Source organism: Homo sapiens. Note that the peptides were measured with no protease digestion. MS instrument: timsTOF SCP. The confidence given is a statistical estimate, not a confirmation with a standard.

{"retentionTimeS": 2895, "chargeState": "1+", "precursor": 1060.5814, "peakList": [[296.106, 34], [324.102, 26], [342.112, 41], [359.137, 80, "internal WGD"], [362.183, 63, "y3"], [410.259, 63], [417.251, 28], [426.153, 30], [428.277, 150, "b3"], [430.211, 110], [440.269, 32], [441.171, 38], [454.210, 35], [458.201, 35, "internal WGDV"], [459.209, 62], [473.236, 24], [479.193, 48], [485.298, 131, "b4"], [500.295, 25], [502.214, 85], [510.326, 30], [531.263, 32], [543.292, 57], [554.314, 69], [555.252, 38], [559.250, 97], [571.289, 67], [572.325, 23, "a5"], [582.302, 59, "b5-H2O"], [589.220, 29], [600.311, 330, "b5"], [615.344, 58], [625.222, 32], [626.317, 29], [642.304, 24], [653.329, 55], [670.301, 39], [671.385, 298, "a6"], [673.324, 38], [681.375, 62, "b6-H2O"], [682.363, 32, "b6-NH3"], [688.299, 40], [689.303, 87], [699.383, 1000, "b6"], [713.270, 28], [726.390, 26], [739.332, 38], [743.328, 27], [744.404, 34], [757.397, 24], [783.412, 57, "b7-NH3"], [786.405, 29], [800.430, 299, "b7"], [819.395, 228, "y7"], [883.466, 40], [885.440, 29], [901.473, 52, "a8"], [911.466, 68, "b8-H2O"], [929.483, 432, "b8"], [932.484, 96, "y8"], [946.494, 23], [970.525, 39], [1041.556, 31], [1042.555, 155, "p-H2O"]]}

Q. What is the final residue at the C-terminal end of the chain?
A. That is leucine or isoleucine (L/I).

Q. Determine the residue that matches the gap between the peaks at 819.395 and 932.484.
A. The difference is 113.089, which corresponds to leucine or isoleucine (L/I), residue mass 113.084.

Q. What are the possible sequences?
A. KLWGDVTEI
Probability: 0.99
Other possibilities: none found

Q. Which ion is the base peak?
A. You are looking at b6 at m/z 699.383, which corresponds to the first 6 residues (KLWGDV), charge 1+.

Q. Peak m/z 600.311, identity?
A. Peak at m/z 600.311, assigned b5: the first 5 residues (KLWGD), charge 1+.